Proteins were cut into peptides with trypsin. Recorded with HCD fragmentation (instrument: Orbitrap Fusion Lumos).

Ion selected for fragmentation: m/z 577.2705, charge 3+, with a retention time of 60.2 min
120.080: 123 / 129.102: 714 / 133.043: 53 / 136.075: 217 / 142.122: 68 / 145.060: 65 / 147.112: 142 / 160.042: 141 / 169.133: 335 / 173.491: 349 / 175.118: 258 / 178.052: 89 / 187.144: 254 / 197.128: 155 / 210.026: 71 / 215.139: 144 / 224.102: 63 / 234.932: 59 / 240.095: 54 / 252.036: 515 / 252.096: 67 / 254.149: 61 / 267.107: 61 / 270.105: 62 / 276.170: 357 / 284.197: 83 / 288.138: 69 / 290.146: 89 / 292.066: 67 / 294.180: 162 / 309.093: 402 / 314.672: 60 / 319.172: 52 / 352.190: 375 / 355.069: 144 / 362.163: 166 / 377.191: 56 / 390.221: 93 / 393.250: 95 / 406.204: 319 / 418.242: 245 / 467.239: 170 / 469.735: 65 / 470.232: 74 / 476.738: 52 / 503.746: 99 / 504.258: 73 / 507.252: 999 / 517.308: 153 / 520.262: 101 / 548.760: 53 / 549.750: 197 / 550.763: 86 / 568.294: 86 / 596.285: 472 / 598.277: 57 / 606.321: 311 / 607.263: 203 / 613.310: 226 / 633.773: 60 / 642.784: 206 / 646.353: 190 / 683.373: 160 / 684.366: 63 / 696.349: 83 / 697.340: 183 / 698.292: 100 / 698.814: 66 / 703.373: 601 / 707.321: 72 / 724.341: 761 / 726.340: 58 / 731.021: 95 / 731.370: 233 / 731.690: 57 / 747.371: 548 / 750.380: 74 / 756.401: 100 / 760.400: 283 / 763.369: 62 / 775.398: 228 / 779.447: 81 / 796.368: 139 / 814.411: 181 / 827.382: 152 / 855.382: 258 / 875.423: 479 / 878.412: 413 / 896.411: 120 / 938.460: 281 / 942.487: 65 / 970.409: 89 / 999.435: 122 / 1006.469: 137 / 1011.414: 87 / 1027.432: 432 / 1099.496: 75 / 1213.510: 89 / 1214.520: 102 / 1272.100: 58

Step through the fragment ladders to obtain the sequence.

Precursor record: m/z 577.2705 | charge 3+ | neutral mass 1728.790 Da.

The y series goes from the C-terminus, and its starting value is water plus a proton (19.018):
y1 175.118: +156.100 = R
y3 319.172: +144.054 = maybe G + S; order not shown
y4 406.204: +87.032 = S
y5 507.252: +101.048 = T
y6 606.321: +99.069 = V
y7 703.373: +97.052 = P
y8 760.400: +57.027 = G
y9 875.423: +115.023 = a mass that would fit D
y10 1006.469: +131.046 = M
Mass difference, last y ion to MH+: 723.33 = an unread stretch

Start at 1.007 (a proton) and follow the b series from the N-terminus:
b(n) 467.239: +466.232 = an unread stretch
b(n) 596.285: +129.046 = E
b(n) 724.341: +128.056 = Q
b(n) 855.382: +131.041 = M
b(n) 970.409: +115.027 = a mass that would fit D
b(n) 1027.432: +57.023 = G

Result: <466.232>EQM<115.027>GPVTS<144.054>R, incomplete where a mass is shown.

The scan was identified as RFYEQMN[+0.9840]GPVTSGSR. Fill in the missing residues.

466.232 = RFY (calculated 466.233)
115.027 = N[+0.9840] (calculated 115.027)
144.054 = GS (calculated 144.053)
Calculated mass 1728.789 Da; observed 1728.790 Da.

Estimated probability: 99%
Peak identities: immonium F = 120.080, immonium Y = 136.075, y1 = 175.118, int. GPV = 254.149, y3 = 319.172, y7++ = 352.190, y4 = 406.204, b3 = 467.239, y5 = 507.252, b4 = 596.285, y6 = 606.321, a5 = 696.349, y7 = 703.373, b5-NH3 = 707.321, b5 = 724.341, y8 = 760.400, a6 = 827.382, b6 = 855.382, y9 = 875.423, b7 = 970.409, a8 = 999.435, y10 = 1006.469, b8 = 1027.432